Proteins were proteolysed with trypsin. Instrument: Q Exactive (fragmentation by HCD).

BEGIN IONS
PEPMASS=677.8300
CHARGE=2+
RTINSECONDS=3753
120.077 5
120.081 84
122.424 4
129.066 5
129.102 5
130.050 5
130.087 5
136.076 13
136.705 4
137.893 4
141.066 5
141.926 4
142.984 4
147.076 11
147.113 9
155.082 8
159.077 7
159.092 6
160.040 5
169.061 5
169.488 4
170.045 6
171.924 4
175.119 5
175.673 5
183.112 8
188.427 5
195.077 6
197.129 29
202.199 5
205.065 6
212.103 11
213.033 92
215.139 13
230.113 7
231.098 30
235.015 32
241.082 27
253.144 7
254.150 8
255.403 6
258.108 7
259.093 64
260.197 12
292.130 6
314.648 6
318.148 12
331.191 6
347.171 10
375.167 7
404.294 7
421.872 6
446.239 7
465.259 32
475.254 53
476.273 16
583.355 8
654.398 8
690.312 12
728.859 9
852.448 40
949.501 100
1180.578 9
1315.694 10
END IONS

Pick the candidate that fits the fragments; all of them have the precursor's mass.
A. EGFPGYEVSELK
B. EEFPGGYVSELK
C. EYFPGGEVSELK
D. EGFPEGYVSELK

Selected: B, EEFPGGYVSELK. Matched b and y fragment ions: 3 for A, 7 for B, 3 for C and 3 for D.

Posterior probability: 99%
Fragment annotation: 120.081 Imm-F, 129.102 y1-H2O, 130.087 y1-NH3, 136.076 Imm-Y, 147.113 y1, 155.082 int(PG), 212.103 int(PGG), 231.098 a2, 241.082 b2-H2O, 259.093 b2, 260.197 y2, 375.167 int(PGGY), 475.254 y9 2+, 476.273 y4, 852.448 y8, 949.501 y9